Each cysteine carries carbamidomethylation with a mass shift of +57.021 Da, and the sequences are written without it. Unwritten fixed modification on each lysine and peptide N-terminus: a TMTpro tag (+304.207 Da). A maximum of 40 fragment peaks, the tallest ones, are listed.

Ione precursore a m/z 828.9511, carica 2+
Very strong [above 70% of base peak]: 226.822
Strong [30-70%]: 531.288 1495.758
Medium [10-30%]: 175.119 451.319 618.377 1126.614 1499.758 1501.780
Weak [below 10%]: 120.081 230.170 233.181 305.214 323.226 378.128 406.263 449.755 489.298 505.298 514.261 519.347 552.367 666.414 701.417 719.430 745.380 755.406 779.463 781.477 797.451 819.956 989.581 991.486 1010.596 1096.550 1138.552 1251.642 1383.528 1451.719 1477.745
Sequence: TLFMTLDQLDR, secure, 99%
Modifications: only the fixed ones
Elemental formula: C67[13C]7H122N16[15N]2O22S
Calculated monoisotopic mass: 1655.8877 Da
Matched intensity: 27%
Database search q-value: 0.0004
Neutral mass: 1655.888 Da
Residues the ladder does not order: T5-D7, Q8-D10
Identified fragments:
| m/z | ion |
|---|---|
| 120.08 | Imm-F |
| 175.12 | y1 |
| 305.21 | intact tag |
| 406.26 | b1 |
| 514.26 | y4-NH3 |
| 519.35 | b2 |
| 531.29 | y4 |
| 666.41 | b3 |
| 797.45 | b4 |
| 819.96 | precursor-H2O²⁺ |
| 991.49 | y8 |
| 1126.61 | b7 |
| 1138.55 | y9 |
| 1251.64 | y10 |

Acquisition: Protein digestion was performed with trypsin. Tandem mass spectra were obtained on Orbitrap Fusion Lumos.